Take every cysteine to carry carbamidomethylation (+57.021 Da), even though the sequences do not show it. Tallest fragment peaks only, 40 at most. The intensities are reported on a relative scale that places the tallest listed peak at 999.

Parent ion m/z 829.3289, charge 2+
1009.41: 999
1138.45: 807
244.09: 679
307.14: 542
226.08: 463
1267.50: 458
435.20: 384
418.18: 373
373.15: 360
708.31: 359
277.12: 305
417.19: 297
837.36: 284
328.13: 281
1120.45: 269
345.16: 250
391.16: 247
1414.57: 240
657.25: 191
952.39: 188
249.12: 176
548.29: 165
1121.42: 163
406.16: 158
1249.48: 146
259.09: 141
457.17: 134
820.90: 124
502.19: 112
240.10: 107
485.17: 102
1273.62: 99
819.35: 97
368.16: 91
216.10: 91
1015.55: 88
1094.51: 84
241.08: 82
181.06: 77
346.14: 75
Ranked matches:
* ENFEEGDECIQCK, very high, 99%
Chemical formula: C66H100N18O28S2; Monoisotopic mass: 1656.6396 Da; Neutral mass: 1656.643 Da; Order not fixed by the main ion series: E1-N2, C12-K13
Peak assignments:
1009.41: 999 = y8+
1138.45: 807 = y9+
244.09: 679 = b2+
307.14: 542 = y2+
226.08: 463 = b2-H2O+
1267.50: 458 = y10+
435.20: 384 = y3+
418.18: 373 = y3-NH3+
373.15: 360 = b3-H2O+
708.31: 359 = y5+
277.12: 305 = internal FE
417.19: 297 = y3-H2O+
837.36: 284 = y6+
328.13: 281 = unassigned
1120.45: 269 = y9-H2O+
345.16: 250 = unassigned
391.16: 247 = b3+
1414.57: 240 = y11+
657.25: 191 = unassigned
952.39: 188 = y7+
249.12: 176 = internal FE-CO
548.29: 165 = y4+
1121.42: 163 = y9-NH3+
406.16: 158 = internal FEE
1249.48: 146 = y10-H2O+
259.09: 141 = internal EE
457.17: 134 = unassigned
820.90: 124 = unassigned
502.19: 112 = b4-H2O+
240.10: 107 = unassigned
485.17: 102 = unassigned
1273.62: 99 = unassigned
819.35: 97 = y6-H2O+
368.16: 91 = unassigned
216.10: 91 = a2+
1015.55: 88 = unassigned
1094.51: 84 = unassigned
241.08: 82 = internal EE-H2O
181.06: 77 = unassigned
346.14: 75 = unassigned

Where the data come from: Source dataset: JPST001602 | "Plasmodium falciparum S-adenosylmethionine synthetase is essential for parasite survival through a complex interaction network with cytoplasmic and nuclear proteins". Sample details: organism: Plasmodium falciparum; strain: NF54; extract: streptavidin pull-down of biotinylated proteins; method: nanoLC-MS/MS Orbitrap Exploris 480 DDA positive mode. Protein cleavage by trypsin. The peptide ions were fragmented by HCD.